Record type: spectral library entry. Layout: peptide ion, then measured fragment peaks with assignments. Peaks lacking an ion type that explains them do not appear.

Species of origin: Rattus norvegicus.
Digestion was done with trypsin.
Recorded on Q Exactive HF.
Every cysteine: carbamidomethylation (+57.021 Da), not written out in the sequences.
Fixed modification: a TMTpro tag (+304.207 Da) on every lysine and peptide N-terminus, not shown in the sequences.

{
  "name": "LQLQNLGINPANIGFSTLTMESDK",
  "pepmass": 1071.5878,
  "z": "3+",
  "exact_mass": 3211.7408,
  "mz": [1298.775, 1014.626, 1184.732, 2142.108, 901.543, 1014.509, 653.379, 787.499, 782.421, 1693.991, 913.461, 1519.762, 451.320, 283.140, 659.441, 546.357, 1315.673, 566.347, 1127.593, 1281.750, 418.298, 396.226, 1228.642, 1156.737, 1054.621, 1449.839, 397.183, 1676.968, 1395.827, 986.631, 1466.866, 1462.742, 305.214, 1580.908, 228.134, 1733.991, 764.411, 212.103, 285.156, 1270.780, 1167.707, 1914.978, 996.498, 1501.755, 1632.845, 169.097, 120.081, 200.139, 873.547, 453.245, 1746.889],
  "intensity": [100.0, 80.7, 79.9, 67.4, 66.3, 66.0, 45.6, 45.6, 44.9, 42.0, 41.8, 39.7, 37.5, 32.3, 31.9, 27.7, 23.5, 21.4, 21.1, 18.8, 18.3, 16.3, 15.6, 13.8, 12.1, 11.9, 10.3, 9.0, 8.9, 8.7, 8.4, 8.1, 8.1, 7.9, 7.9, 7.8, 7.8, 7.4, 7.1, 7.1, 7.0, 6.6, 6.2, 6.1, 5.6, 5.4, 5.0, 4.8, 4.8, 4.4, 4.1],
  "label": ["b9", "b6", "b8", "y17", "b5", "y6", "y3", "b4", "y4", "b13", "y5", "y11", "y1", "int. NPA", "b3", "b2", "y9", "y2", "y7", "b9-17", "b1", "int. INPA", "y8", "a8", "b7-17", "b11-17", "int. NPAN", "b13-17", "b10", "a6", "b11", "y10", "tag ion", "b12", "int. NL", "b14-17", "y4-18", "int. NP", "int. NLG", "a9", "b8-17", "y15", "y6-18", "y11-18", "y12", "int. PA", "imm(F)", "int. NL-28", "a5", "int. PANIG", "y13"]
}
Match confidence: 0.99